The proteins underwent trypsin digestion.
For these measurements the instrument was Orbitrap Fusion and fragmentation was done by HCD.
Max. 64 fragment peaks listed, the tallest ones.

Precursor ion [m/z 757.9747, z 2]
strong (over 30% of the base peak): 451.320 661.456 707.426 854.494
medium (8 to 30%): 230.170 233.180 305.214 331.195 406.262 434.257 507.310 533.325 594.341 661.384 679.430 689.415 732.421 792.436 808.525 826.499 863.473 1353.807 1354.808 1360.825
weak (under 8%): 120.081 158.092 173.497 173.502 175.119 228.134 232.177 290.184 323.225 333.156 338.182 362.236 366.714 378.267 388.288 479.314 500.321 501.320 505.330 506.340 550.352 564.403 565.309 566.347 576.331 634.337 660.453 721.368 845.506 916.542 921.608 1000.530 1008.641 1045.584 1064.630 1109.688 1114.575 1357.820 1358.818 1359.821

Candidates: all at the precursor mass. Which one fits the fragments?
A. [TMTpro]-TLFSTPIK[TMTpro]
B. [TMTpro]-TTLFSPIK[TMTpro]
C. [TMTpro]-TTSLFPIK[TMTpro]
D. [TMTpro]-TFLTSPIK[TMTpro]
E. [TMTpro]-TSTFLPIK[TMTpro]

The answer is [TMTpro]-TTSLFPIK[TMTpro], option C. Compare the matched b and y ions: 7 for A, 9 for B, 13 for C, 7 for D and 9 for E.

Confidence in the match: almost certain
Ions assigned:
661.456 y3
451.320 y1
854.494 b5
707.426 b4
594.341 b3
808.525 y4
406.262 b1
826.499 a5
305.214 intact tag
679.430 a4
689.415 b4-H2O
507.310 b2
576.331 b3-H2O
1064.630 b7
120.081 F immonium
566.347 a3
1008.641 y6
378.267 a1
921.608 y5
564.403 y2
1109.688 y7
479.314 a2